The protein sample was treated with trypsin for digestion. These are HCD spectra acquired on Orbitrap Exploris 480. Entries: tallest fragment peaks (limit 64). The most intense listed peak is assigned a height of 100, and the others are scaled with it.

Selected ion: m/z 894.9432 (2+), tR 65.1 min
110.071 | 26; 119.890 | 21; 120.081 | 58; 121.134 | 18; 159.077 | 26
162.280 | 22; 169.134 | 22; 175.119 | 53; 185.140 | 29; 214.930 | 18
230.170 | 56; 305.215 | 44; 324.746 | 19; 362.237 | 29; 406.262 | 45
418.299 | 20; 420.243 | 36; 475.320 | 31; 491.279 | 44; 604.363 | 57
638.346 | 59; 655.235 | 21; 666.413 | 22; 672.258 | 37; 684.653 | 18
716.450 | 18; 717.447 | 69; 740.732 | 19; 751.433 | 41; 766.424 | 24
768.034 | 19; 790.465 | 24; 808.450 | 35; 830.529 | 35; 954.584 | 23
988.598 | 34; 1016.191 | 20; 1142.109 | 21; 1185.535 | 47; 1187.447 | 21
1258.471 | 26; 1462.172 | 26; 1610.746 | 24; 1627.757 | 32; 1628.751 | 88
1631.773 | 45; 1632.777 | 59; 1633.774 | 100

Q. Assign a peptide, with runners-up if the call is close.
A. [TMTpro]-GLELIASENFC[Methylthio]SR 0.99

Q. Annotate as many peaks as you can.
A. b4 717.45; F immonium 120.08; b3 604.36; y1 175.12; y10 1185.54; cleaved tag 305.22; y5 672.26; b5 830.53; b7 988.60; b2 475.32; b1 362.24; y5-NH3 655.24